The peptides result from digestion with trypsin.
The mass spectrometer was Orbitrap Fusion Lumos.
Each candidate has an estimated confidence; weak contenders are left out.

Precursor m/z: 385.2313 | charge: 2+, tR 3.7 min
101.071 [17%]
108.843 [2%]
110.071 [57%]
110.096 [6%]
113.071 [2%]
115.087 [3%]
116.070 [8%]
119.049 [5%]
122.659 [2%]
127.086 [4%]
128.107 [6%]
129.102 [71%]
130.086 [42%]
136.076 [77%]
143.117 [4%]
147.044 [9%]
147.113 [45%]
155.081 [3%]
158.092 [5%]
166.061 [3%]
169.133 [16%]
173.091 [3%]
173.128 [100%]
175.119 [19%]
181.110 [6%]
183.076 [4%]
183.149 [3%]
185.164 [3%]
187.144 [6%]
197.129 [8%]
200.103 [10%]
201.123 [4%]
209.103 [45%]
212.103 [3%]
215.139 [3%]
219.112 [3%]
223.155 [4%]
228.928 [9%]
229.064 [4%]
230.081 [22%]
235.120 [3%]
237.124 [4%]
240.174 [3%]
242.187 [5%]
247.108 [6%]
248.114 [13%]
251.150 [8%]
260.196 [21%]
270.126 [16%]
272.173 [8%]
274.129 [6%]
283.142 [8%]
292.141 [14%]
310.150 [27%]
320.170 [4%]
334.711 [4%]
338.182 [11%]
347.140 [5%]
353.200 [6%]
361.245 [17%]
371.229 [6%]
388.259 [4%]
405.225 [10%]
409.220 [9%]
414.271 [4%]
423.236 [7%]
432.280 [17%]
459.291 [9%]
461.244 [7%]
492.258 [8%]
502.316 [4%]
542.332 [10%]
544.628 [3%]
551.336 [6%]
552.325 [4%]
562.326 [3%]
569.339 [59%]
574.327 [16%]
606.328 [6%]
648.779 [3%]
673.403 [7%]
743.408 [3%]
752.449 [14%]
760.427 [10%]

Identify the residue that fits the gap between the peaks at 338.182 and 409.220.
With a residue mass of 71.037, alanine (A) matches the gap of 71.038.

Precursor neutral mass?
It is 768.448 Da, since (m/z − 1.00728) × 2 gives that value.

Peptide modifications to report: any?
No, none to report.

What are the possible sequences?
LSHATLK
Confidence: 95%

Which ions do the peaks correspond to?
110.071 is immonium H; 129.102 is y1-H2O; 130.086 is y1-NH3; 147.113 is y1; 173.128 is a2; 201.123 is b2; 242.187 is y2-H2O; 260.196 is y2; 292.141 is internal HAT-H2O; 310.150 is internal HAT; 320.170 is b3-H2O; 338.182 is b3; 361.245 is y3; 409.220 is b4; 414.271 is y4-H2O; 423.236 is internal HATL; 432.280 is y4; 492.258 is b5-H2O; 551.336 is y5-H2O; 569.339 is y5

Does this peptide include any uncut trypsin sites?
None present.